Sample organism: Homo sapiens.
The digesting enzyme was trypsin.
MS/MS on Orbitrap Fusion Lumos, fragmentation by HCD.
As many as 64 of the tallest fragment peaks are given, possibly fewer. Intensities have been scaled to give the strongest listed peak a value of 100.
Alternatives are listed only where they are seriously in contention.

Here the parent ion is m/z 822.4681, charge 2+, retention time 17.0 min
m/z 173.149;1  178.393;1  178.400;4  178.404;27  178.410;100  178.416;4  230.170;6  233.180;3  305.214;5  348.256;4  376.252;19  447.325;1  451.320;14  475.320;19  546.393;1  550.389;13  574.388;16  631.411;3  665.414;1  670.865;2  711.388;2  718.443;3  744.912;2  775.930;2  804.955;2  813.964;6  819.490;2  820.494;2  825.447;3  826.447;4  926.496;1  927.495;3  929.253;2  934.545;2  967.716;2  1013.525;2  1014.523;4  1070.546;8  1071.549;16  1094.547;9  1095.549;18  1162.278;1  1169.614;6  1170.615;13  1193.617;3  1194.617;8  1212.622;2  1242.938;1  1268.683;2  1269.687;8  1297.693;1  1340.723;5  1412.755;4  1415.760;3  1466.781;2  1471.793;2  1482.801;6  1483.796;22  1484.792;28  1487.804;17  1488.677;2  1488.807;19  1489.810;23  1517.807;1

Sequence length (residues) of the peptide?
Residues: 10.

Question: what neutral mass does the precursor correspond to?
Evaluating 2 × (m/z − 1.00728) gives 1642.922 Da.

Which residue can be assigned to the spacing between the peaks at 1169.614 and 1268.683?
The two peaks differ by 99.069; this matches valine (V), residue mass 99.068.

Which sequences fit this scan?
[TMTpro]-AVVGSTC[Carbamidomethyl]DVK[TMTpro] (0.99)

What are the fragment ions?
451.320 is y1+, 550.389 is y2+, 665.414 is y3+, 825.447 is y4+, 926.496 is y5+, 1013.525 is y6+, 1070.546 is y7+, 1169.614 is y8+, 1268.683 is y9+, 376.252 is b1+, 475.320 is b2+, 574.388 is b3+, 631.411 is b4+, 718.443 is b5+, 819.490 is b6+, 1094.547 is b8+, 1193.617 is b9+, 348.256 is a1+, 447.325 is a2+, 546.393 is a3+, 305.214 is cleaved tag

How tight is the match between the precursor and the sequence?
That is an error of +0.4 ppm, since the calculated m/z is 822.4677.